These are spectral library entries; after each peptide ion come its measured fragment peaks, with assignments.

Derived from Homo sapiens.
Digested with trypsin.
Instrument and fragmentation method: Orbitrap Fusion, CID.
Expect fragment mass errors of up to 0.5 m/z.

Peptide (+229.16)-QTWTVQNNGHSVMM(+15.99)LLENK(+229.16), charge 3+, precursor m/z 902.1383
376.23	3	y1
490.26	7	y2
619.29	14	y3
620.29	4	y3 iso1
676.14	5	?
684.56	5	?
698.50	15	b10²⁺
716.34	3	?
724.03	4	y10²⁺
732.49	17	y4
733.44	8	y4 iso1
741.91	14	b11²⁺
777.56	6	?
782.54	21	b12-H2O²⁺
783.44	4	?
786.85	4	?
791.24	6	?
843.85	7	?
844.73	6	?
845.49	10	y5 or b5
846.46	4	?
848.51	3	?
857.05	11	b13²⁺
866.55	4	y13²⁺
869.32	5	?
870.58	3	?
875.10	31	?
881.07	100	?
882.06	4	?
887.04	7	?
890.65	6	?
893.52	4	?
896.37	6	?
918.34	7	?
922.15	7	?
928.54	5	?
930.57	12	y14²⁺ or b14²⁺
937.48	4	?
955.38	4	?
978.60	4	?
986.74	6	?
987.54	10	?
992.40	3	?
995.89	4	?
1043.74	12	b16²⁺
1044.38	4	?
1059.59	8	a7
1060.58	4	?
1076.57	5	?
1081.96	5	?
1107.82	5	?
1108.60	10	?
1123.60	11	y7
1124.59	4	y7 iso1
1158.12	3	?
1165.30	9	b18²⁺ or y18-H2O²⁺
1166.15	4	?
1174.35	5	?
1201.58	4	b8
1222.64	4	y8
1245.57	5	?
1274.97	6	?
1309.68	6	y9
1310.71	4	y9 iso1
Match confidence: 0.90
Runners-up: (+229.16)-QTWTVQNNGHSVM(+15.99)MLLENK(+229.16) (0.05)

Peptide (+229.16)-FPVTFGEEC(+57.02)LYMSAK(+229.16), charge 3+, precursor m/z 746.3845
376.22	51	y1
377.26	6	?
447.25	31	y2
488.34	9	?
534.25	30	y3
539.31	19	?
540.26	8	?
595.57	7	?
631.51	8	?
632.54	6	?
648.67	9	b9²⁺
652.32	15	?
653.38	9	?
659.93	19	?
665.34	15	y4
666.33	6	y4 iso1
668.18	7	?
690.59	8	?
691.42	6	?
699.78	19	y10-H2O²⁺
705.33	19	b10²⁺
706.06	10	?
708.61	10	y10²⁺
710.06	21	?
710.72	7	?
716.81	9	?
723.07	6	?
725.61	7	?
728.15	6	?
730.20	22	?
731.16	10	?
734.21	8	?
737.23	13	?
740.17	9	?
768.06	6	?
778.60	8	?
784.61	8	?
785.70	10	?
787.05	100	b11²⁺
792.98	16	?
801.25	6	?
803.23	6	?
808.95	6	?
826.34	8	?
828.32	11	y5
838.44	10	?
839.32	17	?
843.08	6	?
849.18	10	?
849.90	8	?
852.51	46	b12²⁺
886.53	7	?
887.23	14	?
895.77	32	b13²⁺
896.38	24	?
922.54	87	b14-H2O²⁺
930.75	6	?
931.60	31	b14²⁺
1040.32	11	?
1041.23	6	?
1041.95	7	?
1046.38	6	?
1047.38	7	?
1409.55	8	b10
Match confidence: 0.99

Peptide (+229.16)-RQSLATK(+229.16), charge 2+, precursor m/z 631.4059
230.15	9	?
328.26	2	?
344.16	11	?
376.21	8	y1
386.17	6	b1
452.71	2	?
477.34	3	y2
514.35	2	?
516.54	2	?
532.31	3	?
544.19	8	?
545.48	6	?
548.41	4	y3
552.96	12	?
554.23	8	?
562.54	2	?
600.52	6	?
601.32	6	b3
603.29	6	?
604.12	3	?
607.50	3	?
609.40	17	?
610.34	10	?
613.59	8	?
614.46	4	?
616.36	5	?
619.16	3	?
621.60	2	?
622.71	100	parent-H2O²⁺
623.44	11	?
624.12	2	?
625.46	3	?
626.62	2	?
661.44	3	y4
694.96	2	?
714.46	3	b4
730.50	2	y5-H2O
748.34	6	y5
753.55	3	?
754.60	2	?
757.21	2	?
765.68	3	?
768.02	2	?
785.55	3	b5
842.51	3	?
858.39	6	?
859.53	6	y6-NH3
868.46	2	b6-H2O
876.46	11	y6
886.46	4	b6
904.47	6	?
905.79	2	?
1032.69	4	?
1086.66	2	?
1087.59	5	?
1088.59	2	?
1089.65	4	?
1090.61	2	?
1103.61	3	?
1104.58	14	?
1105.57	10	?
1106.65	14	?
1107.63	16	?
1108.71	3	?
Match confidence: 0.99

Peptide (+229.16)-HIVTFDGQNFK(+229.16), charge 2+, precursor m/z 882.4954
339.22	6	a1
367.14	27	b1
376.28	10	y1
452.28	5	a2
480.32	33	b2
523.41	5	y2
579.32	31	b3
602.50	8	?
637.38	9	y3
680.40	13	b4
760.58	5	?
804.07	8	?
805.12	12	?
809.38	6	b5-H2O
817.93	12	?
821.34	4	?
822.46	100	y5
823.47	9	y5 iso1
827.43	7	b5
832.18	4	?
847.03	7	?
850.17	17	?
859.33	7	?
860.24	6	?
861.01	7	?
861.88	11	?
864.55	6	?
868.97	7	?
872.66	5	?
873.77	21	parent-H2O²⁺
897.24	5	?
903.54	18	?
904.34	5	?
908.63	8	?
914.64	12	?
915.58	6	?
928.95	5	?
937.52	17	y6
942.50	87	b6
943.48	4	b6 iso1
952.39	6	?
963.10	5	?
987.46	5	?
995.49	6	?
997.10	6	?
999.26	7	?
1045.25	8	?
1063.62	4	?
1084.50	16	y7
1094.03	4	?
1127.71	6	b8
1185.60	50	y8
1186.46	4	y8 iso1
1241.64	9	b9
1284.64	60	y9
1285.63	6	y9 iso1
1388.66	12	b10
1397.74	45	y10
1398.72	5	y10 iso1
1534.81	11	?
1606.76	12	?
1607.74	11	?
1608.84	21	?
1609.83	10	?
Match confidence: 0.99

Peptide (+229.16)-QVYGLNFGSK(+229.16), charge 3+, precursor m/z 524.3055
334.01	3	?
334.61	2	?
376.27	14	y1
377.29	3	y1 iso1
395.75	3	?
400.69	6	?
420.67	3	?
429.26	4	a2
432.17	2	?
433.27	18	?
452.77	5	?
457.13	5	?
463.30	6	y2
474.45	2	?
489.08	2	?
492.15	3	?
495.02	6	?
499.73	3	?
502.14	5	?
503.60	10	?
504.48	4	?
505.15	3	?
506.29	9	?
507.52	3	?
509.54	9	?
512.20	7	?
512.85	11	?
515.16	9	?
516.91	4	?
518.47	100	parent-H2O³⁺
519.58	6	?
520.29	15	y3
530.60	3	?
532.37	5	?
539.02	2	?
541.46	3	?
546.23	3	?
547.44	9	?
548.57	10	?
549.39	6	?
550.74	2	?
554.83	17	b8²⁺
561.24	4	?
562.00	3	?
570.24	25	?
571.05	3	?
589.46	8	?
590.28	3	?
598.45	21	b9²⁺ or y9-H2O²⁺
616.39	4	?
620.32	3	b3
634.54	2	?
639.30	2	?
641.05	2	?
659.44	5	?
667.30	3	y4
668.51	2	?
677.33	4	b4
715.47	9	?
730.04	3	?
772.37	5	?
790.43	6	b5
904.51	8	b6
905.49	3	b6 iso1
Match confidence: 0.99

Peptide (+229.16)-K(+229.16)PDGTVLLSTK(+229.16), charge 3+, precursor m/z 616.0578
230.15	16	?
330.20	5	?
358.09	24	?
376.25	38	y1
400.30	100	b3²⁺
443.23	7	?
471.25	25	?
472.31	6	?
473.39	35	?
475.20	6	?
477.24	15	y2
479.24	9	b5²⁺
514.70	6	?
528.70	33	b6²⁺
563.55	7	?
564.28	56	y3
565.33	8	y3 iso1
571.26	7	?
576.35	30	b7-H2O²⁺
579.43	8	?
580.33	8	?
584.45	32	?
585.32	73	b7²⁺
586.06	35	?
587.23	13	?
590.50	5	?
593.41	11	?
598.26	12	?
603.81	21	?
607.13	26	?
609.97	31	parent-H2O³⁺
626.77	6	?
639.22	6	?
641.90	54	b8²⁺
643.12	9	?
647.43	18	?
655.31	20	?
676.41	7	b9-H2O²⁺
677.39	32	y4
678.49	8	y4 iso1
685.46	21	b9²⁺
699.50	5	?
708.27	7	?
727.26	6	?
736.81	6	?
755.99	11	?
759.55	9	?
760.43	31	?
761.36	7	?
779.38	6	?
790.53	13	y5
837.55	11	?
844.96	24	?
846.09	15	?
873.56	28	?
874.60	6	?
1001.58	9	?
1047.54	17	y8
1048.44	7	y8 iso1
1056.56	7	b6
1073.65	15	?
1074.59	15	?
1075.55	12	?
1076.66	14	?
Match confidence: 0.99